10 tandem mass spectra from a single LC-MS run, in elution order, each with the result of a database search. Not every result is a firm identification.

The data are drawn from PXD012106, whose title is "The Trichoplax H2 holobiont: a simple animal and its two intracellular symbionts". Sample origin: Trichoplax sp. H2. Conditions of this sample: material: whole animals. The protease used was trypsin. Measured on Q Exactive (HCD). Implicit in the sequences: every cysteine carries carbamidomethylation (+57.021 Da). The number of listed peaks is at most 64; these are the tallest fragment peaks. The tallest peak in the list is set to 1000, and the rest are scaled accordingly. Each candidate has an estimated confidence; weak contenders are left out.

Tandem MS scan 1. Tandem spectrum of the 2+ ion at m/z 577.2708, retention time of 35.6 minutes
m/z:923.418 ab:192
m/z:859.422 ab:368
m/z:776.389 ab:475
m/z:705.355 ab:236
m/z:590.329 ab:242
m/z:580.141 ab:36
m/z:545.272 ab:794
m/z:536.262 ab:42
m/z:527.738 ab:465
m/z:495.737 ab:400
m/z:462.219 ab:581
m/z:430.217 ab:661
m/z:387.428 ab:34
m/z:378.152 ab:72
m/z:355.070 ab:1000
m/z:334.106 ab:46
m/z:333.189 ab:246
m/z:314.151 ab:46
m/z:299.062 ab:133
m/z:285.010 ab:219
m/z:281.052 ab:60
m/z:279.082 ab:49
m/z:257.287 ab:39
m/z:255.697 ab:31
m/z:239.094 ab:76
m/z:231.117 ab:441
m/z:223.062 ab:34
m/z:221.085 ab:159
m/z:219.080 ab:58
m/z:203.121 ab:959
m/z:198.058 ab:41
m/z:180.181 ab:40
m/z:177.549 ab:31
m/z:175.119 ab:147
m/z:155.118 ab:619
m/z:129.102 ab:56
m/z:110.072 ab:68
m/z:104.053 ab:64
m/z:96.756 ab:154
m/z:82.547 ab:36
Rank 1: VMM[Oxidation]ADKETGR
Confidence: 99%
Close rivals: none
Formula: C45H80N14O17S2
Bond coverage: 7 of 9
Observed mass: 1152.527 Da
Matched peaks: 104.05 is imm M, 175.12 is y1, 203.12 is a2, 219.08 is internal M[Oxidation]A, 231.12 is b2, 279.08 is internal MM[Oxidation], 314.15 is b3-CH4SO, 333.19 is y3, 334.11 is internal M[Oxidation]AD, 378.15 is b3, 430.22 is y8-CH4SO^2, 462.22 is y8^2, 495.74 is y9-CH4SO^2, 527.74 is y9^2, 545.27 is prec-CH4SO^2, 590.33 is y5, 705.36 is y6, 776.39 is y7, 923.42 is y8

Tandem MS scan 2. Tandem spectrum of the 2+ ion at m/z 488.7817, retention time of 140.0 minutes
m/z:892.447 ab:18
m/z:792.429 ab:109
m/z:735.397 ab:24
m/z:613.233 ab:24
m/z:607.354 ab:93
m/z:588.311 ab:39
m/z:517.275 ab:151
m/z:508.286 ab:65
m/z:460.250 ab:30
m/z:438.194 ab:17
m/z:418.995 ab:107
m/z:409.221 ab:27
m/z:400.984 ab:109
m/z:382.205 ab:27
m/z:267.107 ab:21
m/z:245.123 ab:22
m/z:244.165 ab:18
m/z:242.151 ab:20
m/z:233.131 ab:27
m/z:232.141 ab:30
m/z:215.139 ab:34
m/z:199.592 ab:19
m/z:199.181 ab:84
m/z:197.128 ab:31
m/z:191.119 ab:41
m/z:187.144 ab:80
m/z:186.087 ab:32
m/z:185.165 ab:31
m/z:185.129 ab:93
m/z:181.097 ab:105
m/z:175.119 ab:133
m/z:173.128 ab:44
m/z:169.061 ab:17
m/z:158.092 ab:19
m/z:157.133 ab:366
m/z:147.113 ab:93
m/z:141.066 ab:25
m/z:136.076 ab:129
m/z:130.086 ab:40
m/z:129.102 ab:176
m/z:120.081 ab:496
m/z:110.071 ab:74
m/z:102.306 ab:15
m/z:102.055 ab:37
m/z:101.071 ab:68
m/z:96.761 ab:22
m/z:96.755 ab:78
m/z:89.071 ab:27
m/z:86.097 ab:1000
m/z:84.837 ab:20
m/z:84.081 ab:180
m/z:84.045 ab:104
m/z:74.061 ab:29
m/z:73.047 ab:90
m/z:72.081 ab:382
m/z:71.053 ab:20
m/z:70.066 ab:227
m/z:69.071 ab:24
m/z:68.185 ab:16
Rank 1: AIGQVVFSR
Confidence: 99%
Close rivals: none
Formula: C44H73N13O12
Bond coverage: 6 of 8
Observed mass: 975.549 Da
Matched peaks: 72.08 is imm V, 84.05 is imm Q-NH3, 86.10 is imm L/I, 101.07 is imm Q, 120.08 is imm F, 157.13 is a2, 158.09 is y1-NH3, 175.12 is y1, 185.13 is b2, 186.09 is internal GQ, 242.15 is b3, 245.12 is y2-NH3, 409.22 is y3, 508.29 is y4, 607.35 is y5, 792.43 is y7

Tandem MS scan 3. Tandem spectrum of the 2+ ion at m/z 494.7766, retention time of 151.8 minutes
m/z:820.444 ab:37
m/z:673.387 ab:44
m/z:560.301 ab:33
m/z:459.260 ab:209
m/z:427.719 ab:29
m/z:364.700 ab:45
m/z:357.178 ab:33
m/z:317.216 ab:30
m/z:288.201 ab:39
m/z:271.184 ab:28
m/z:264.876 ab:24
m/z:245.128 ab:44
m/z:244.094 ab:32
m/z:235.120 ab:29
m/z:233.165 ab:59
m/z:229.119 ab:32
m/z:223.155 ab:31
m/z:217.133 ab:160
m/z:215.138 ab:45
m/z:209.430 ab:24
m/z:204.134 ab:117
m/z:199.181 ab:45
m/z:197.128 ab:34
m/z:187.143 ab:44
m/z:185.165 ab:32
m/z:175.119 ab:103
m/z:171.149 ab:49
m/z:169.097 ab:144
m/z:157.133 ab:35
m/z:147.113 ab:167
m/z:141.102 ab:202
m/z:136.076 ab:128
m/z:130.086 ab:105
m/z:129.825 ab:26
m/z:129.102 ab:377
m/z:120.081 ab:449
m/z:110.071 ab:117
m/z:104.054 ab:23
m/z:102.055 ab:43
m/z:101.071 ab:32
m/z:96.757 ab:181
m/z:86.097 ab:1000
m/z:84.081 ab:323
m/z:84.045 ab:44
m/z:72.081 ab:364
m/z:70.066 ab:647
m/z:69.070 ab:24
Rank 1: APFINEIGK
Confidence: 99%
Close rivals: none
Formula: C46H73N11O13
Bond coverage: 7 of 8
Observed mass: 987.539 Da
Matched peaks: 70.07 is imm P, 84.05 is imm E-H2O, 84.08 is imm K-NH3, 86.10 is imm L/I, 102.06 is imm E, 120.08 is imm F, 129.10 is y1-H2O, 130.09 is y1-NH3, 141.10 is a2, 147.11 is y1, 169.10 is b2, 204.13 is y2, 217.13 is internal PF-CO, 244.09 is internal NE, 245.13 is internal PF, 317.22 is y3, 357.18 is internal INE, 459.26 is y8^2, 560.30 is y5, 673.39 is y6, 820.44 is y7

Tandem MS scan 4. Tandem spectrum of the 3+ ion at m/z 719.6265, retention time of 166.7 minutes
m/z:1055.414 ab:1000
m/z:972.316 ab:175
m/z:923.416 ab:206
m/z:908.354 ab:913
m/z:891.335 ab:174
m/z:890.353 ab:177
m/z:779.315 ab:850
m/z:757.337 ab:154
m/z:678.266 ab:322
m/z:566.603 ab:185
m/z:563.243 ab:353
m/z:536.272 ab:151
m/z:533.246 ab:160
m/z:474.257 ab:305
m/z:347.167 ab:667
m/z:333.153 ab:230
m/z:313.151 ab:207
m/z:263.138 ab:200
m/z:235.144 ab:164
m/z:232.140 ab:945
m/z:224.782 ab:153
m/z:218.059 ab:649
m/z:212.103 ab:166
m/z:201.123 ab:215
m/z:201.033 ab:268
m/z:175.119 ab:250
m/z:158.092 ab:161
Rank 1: GCEESPNTNLFETDTDDGR
Confidence: 99%
Close rivals: none
Formula: C85H129N25O39S
Bond coverage: 9 of 18
Observed mass: 2155.858 Da
Matched peaks: 158.09 is y1-NH3, 175.12 is y1, 212.10 is internal PN, 218.06 is b2, 232.14 is y2, 313.15 is internal PNT, 347.17 is y3, 563.24 is y5, 678.27 is y6, 779.32 is y7, 890.35 is y8-H2O, 891.34 is y8-NH3, 908.35 is y8, 1055.41 is y9

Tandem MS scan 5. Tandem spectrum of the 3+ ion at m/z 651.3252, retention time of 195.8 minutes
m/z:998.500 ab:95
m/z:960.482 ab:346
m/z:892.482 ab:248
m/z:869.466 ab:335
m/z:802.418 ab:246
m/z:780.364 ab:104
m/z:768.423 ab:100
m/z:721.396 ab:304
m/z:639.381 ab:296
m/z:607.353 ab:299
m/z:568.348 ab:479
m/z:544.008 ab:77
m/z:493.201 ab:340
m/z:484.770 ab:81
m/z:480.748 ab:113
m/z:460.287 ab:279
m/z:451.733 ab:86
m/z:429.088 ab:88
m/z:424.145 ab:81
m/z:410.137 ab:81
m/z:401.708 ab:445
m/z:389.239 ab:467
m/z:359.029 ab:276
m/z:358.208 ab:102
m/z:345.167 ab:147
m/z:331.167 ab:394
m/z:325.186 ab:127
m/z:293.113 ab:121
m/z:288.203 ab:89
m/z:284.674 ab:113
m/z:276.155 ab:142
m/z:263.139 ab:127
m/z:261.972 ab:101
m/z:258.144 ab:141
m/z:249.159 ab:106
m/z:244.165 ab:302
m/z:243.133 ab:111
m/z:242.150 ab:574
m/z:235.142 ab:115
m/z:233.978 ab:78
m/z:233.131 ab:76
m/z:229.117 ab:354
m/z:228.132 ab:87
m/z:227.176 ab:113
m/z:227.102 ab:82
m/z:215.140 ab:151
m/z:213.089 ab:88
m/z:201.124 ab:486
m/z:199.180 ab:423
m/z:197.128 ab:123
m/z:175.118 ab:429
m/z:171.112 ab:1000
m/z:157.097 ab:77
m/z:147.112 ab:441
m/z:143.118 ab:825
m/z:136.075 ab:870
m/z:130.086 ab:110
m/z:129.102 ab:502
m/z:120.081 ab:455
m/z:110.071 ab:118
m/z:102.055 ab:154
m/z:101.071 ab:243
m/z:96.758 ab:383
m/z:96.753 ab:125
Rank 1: LGAVGNAQQDNYNFATIR
Confidence: 90%
Close rivals: none
Formula: C84H130N26O28
Bond coverage: 8 of 17
Observed mass: 1950.954 Da
Matched peaks: 101.07 is imm Q, 120.08 is imm F, 136.08 is imm Y, 143.12 is a2, 171.11 is b2, 175.12 is y1, 228.13 is internal GAV, 242.15 is b3, 288.20 is y2, 460.29 is y4, 607.35 is y5, 721.40 is y6, 998.50 is y8
Probable co-eluting peptide: VAPEEHPVLLTEAPLNPK [z=3] - 147.11 is y1, 244.17 is y2, 358.21 is y3, 568.35 is y5, 639.38 is y6, 768.42 is y7, 869.47 is y8

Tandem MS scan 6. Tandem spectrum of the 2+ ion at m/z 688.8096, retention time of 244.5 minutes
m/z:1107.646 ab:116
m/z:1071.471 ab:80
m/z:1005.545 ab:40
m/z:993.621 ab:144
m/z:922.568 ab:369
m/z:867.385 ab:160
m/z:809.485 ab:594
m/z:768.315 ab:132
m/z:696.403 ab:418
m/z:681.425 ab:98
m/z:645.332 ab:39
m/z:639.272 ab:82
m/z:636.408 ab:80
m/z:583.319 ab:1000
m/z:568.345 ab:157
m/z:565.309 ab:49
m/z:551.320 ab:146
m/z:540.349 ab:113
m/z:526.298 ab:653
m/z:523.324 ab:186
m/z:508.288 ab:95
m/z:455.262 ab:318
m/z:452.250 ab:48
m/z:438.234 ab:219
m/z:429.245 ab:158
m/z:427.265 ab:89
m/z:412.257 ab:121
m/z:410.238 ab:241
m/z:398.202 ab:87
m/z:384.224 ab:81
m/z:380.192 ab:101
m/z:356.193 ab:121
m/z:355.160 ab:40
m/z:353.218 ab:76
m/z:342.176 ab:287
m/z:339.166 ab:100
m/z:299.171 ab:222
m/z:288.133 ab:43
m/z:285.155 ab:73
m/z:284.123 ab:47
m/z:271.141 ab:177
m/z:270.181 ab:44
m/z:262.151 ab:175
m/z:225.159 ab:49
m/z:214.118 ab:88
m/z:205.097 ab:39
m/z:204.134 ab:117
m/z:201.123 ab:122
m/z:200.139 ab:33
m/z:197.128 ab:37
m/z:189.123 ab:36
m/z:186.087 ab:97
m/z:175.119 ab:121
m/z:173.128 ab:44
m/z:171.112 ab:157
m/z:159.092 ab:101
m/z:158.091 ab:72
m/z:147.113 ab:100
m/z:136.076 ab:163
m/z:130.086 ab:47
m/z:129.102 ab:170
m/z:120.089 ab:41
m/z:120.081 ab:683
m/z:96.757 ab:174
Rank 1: GTFGFVEFDDSR
Confidence: 99%
Close rivals: none
Formula: C62H85N15O21
Bond coverage: 6 of 11
Observed mass: 1375.605 Da
Matched peaks: 120.08 is imm F, 158.09 is y1-NH3, 175.12 is y1, 262.15 is y2, 288.13 is b3-H2O, 639.27 is y5, 768.32 is y6, 867.39 is y7, 1071.47 is y9
Probable co-eluting peptide: IGVNAILLGPPGAGK [z=2] - 147.11 is y1, 171.11 is b2, 204.13 is y2, 270.18 is b3, 384.22 is b4, 429.25 is y5, 455.26 is b5, 526.30 is y6, 568.35 is b6, 583.32 is y7, 681.43 is b7, 696.40 is y8, 809.49 is y9, 922.57 is y10, 1107.65 is y12

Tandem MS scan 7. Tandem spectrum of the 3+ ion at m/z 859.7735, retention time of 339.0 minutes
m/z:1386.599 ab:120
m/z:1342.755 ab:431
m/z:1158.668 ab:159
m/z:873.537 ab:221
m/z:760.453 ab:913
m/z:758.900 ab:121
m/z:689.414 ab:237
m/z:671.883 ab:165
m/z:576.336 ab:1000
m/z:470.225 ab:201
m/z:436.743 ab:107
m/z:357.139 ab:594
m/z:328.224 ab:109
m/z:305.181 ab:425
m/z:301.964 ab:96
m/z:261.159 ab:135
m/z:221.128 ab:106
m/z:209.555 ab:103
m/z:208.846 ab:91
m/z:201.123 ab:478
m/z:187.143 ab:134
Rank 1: SIEEGAQSATFNPSGDLIAIGTITGK
Confidence: 90%
Close rivals: none
Formula: C111H181N29O41
Bond coverage: 8 of 25
Observed mass: 2576.299 Da
Matched peaks: 201.12 is b2, 305.18 is y3, 357.14 is internal PSGD, 470.23 is internal PSGDL, 576.34 is y6, 671.88 is y14^2, 689.41 is y7, 760.45 is y8, 873.54 is y9, 1158.67 is y12, 1342.76 is y14

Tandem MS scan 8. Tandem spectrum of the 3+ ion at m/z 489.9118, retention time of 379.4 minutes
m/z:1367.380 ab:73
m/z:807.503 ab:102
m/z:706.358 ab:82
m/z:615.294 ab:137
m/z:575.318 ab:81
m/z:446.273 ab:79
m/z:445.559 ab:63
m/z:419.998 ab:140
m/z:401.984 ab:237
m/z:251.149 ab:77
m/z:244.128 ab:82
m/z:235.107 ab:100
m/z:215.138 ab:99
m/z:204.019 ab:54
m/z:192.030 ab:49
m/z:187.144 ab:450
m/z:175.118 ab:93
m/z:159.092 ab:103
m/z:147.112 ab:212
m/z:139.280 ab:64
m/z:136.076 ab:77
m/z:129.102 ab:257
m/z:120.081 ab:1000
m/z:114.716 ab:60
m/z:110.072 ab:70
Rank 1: KDEELFMEWLK
Confidence: 99%
Close rivals: none
Formula: C68H102N14O20S
Bond coverage: 6 of 10
Observed mass: 1466.714 Da
Matched peaks: 120.08 is imm F, 129.10 is y1-H2O, 147.11 is y1, 159.09 is imm W, 244.13 is b2, 446.27 is y3, 575.32 is y4, 615.29 is b5, 706.36 is y5

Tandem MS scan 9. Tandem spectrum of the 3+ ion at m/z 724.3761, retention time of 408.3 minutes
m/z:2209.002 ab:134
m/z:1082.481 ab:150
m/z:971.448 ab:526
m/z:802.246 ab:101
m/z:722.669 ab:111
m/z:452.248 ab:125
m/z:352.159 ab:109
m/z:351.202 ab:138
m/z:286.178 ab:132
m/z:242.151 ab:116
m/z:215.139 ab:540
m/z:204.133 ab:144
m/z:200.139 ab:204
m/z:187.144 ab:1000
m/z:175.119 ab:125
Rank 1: TLATLTMNLLQFQEDTFGK
Confidence: 90%
Close rivals: none
Formula: C97H155N23O31S
Bond coverage: 6 of 18
Observed mass: 2170.106 Da
Matched peaks: 187.14 is a2, 204.13 is y2, 215.14 is b2, 242.15 is internal LQ, 286.18 is b3, 351.20 is y3, 452.25 is y4, 971.45 is y8, 1082.48 is y9-NH3

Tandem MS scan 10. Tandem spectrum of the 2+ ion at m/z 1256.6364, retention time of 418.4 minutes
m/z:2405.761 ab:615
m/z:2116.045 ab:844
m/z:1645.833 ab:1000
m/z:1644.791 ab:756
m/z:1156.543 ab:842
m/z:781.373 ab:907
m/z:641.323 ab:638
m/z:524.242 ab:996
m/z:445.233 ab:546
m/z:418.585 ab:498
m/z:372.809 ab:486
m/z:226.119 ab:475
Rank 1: NPQTTVNIFDLIEFVGIEDYGK
Confidence: 60%
Close rivals: none
Observed mass: 2511.258 Da
Matched peaks: 226.12 is internal PQ, 524.24 is b5-H2O, 641.32 is b6, 781.37 is y7, 1156.54 is y10, 1644.79 is y14